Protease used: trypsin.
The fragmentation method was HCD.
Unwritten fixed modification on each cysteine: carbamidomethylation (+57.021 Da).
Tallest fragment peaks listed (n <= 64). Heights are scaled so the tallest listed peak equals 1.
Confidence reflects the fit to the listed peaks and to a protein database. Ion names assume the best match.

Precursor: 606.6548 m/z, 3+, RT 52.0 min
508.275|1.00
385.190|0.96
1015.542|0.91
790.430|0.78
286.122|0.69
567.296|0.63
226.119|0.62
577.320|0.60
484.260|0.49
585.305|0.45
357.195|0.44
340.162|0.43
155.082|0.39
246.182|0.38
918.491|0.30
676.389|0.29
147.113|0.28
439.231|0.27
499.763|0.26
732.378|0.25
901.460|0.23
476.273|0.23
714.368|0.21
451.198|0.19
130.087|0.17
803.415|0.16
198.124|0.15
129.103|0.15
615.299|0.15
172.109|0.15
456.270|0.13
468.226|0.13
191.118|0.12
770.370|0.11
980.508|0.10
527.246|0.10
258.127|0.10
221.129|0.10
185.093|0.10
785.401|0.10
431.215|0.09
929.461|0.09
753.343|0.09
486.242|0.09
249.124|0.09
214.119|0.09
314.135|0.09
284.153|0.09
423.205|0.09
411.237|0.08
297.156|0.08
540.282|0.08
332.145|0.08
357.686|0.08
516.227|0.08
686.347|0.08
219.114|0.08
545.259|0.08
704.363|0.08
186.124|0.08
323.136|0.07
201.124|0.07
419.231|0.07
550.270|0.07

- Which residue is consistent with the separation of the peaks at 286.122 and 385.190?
  The residue matching the gap of 99.068 is valine (V), residue mass 99.068.

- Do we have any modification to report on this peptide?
  No reportable modification.

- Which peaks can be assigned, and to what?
  y1 +K 147.113 | y2 +V 246.182 | y4 +TE 476.273 | y5 +T 577.320 | y6 +V 676.389 | y7 +N 790.430 | y8 +Q 918.491 | y9 +P 1015.542 | y9^2+ 508.275 | b2 +PG 155.082 | b3 +M 286.122 | b4 +V 385.190 | b5 +V 484.260 | b6 +T 585.305 | b7 +F 732.378 | b8 +A 803.415 | y1-H2O 129.103 | y1-NH3 130.087 | y8-NH3 901.460 | y9-NH3^2+ 499.763 | b6-H2O 567.296 | b7-H2O 714.368 | b8-H2O 785.401 | a3 258.127 | a4 357.195 | int NV-CO 186.124 | int FA-CO 191.118 | int PQ-CO 198.124 | int VT 201.124 | int NV 214.119 | int FA 219.114 | int TF-CO 221.129 | int PQ 226.119 | int TF 249.124 | int APQ 297.156 | int TTE-H2O 314.135 | int TTE 332.145 | int PQN 340.162 | int VTFA 419.231 | int VTTE 431.215 | int PQNV 439.231 | int PQNVT 540.282

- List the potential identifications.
  PGMVVTFAPQNVTTEVK
Estimated confidence: confident
Not ruled out: none

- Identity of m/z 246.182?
  That's y2 at m/z 246.182, in other words the last 2 residues (VK), charge 1+.

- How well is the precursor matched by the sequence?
  The calculated m/z equals 606.6537; accordingly, the error equals +1.8 ppm.

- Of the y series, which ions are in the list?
  y1, y2, y4, y5, y6, y7, y8 and y9.

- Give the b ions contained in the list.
  b2, b3, b4, b5, b6, b7 and b8.